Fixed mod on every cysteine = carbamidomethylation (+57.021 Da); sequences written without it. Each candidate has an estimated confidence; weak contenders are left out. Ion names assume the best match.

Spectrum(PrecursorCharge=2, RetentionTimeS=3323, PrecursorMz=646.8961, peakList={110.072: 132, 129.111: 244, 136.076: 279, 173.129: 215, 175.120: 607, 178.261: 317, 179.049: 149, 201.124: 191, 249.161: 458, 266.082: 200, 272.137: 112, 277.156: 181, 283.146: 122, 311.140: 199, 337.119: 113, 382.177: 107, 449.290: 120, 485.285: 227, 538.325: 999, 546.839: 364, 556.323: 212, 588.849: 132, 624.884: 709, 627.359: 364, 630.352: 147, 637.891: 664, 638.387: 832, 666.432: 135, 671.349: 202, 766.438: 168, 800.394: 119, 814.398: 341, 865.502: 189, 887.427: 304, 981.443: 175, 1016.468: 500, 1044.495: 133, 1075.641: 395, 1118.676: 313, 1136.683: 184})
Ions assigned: 173.129 is a2, 175.120 is y1, 201.124 is b2, 272.137 is y2-NH3, 538.325 is y10-NH3 2+, 546.839 is y10 2+, 588.849 is y11-NH3 2+, 627.359 is y6, 637.891 is prec-H2O 2+, 638.387 is prec-NH3 2+, 666.432 is b6, 766.438 is y7-NH3, 865.502 is y8-NH3, 1075.641 is y10-NH3, 1118.676 is b11
Sequences that fit:
* VTPLVRPVAANR - very likely, 90%
Molecular formula: C57H101N19O15; Error: +4.0 ppm; Intensity explained: 49%; Protein: Outer membrane protein, OmpA family (RHE_CH02417, Q2K7J1); Precursor neutral mass: 1291.778 Da; Order not shown by the fragments: V1-T2, P3-R6, P7-N11

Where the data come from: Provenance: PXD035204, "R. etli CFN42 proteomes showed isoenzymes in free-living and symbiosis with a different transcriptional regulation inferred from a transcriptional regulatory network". This sample is of Rhizobium etli CFN 42 origin. Sample conditions: strain: CFN42; material: bacteroids from root nodules; setting: symbiosis with Phaseolus vulgaris; time: 18 days post-inoculation. Protease: trypsin. Instrument and fragmentation method: LTQ, HCD.